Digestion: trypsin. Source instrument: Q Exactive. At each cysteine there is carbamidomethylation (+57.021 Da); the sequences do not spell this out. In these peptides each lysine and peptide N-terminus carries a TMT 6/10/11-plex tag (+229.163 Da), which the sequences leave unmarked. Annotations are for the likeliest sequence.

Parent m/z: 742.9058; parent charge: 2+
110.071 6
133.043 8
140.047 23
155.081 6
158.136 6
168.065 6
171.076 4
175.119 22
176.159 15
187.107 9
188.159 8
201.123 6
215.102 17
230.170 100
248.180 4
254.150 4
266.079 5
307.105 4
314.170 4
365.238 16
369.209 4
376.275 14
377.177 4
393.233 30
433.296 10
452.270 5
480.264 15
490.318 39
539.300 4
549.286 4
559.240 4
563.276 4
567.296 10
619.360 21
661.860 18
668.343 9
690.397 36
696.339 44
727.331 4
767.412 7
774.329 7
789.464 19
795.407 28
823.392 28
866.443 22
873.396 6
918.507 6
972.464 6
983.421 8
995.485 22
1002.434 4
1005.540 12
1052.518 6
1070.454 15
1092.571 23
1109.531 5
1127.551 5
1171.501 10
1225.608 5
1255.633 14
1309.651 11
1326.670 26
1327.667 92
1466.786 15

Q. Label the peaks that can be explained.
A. 376.275 -> y1, 433.296 -> y2, 490.318 -> y3, 619.360 -> y4, 690.397 -> y5, 789.464 -> y6, 918.507 -> y7, 1005.540 -> y8, 1092.571 -> y9, 393.233 -> b1, 480.264 -> b2, 567.296 -> b3, 696.339 -> b4, 795.407 -> b5, 866.443 -> b6, 995.485 -> b7, 1109.531 -> b9, 549.286 -> b3-H2O, 365.238 -> a1, 452.270 -> a2, 539.300 -> a3, 668.343 -> a4, 767.412 -> a5, 230.170 -> cleaved tag

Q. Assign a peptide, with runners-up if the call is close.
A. YSSEVAEGGK
Reliability: near certain, 99%

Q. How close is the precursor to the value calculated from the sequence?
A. The error is +3.1 ppm, given a calculated m/z of 742.9035.

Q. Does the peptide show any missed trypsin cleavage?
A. None.

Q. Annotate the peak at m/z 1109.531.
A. The signal at m/z 1109.531 corresponds to b9, namely the first 9 residues (YSSEVAEGG), charge 1+.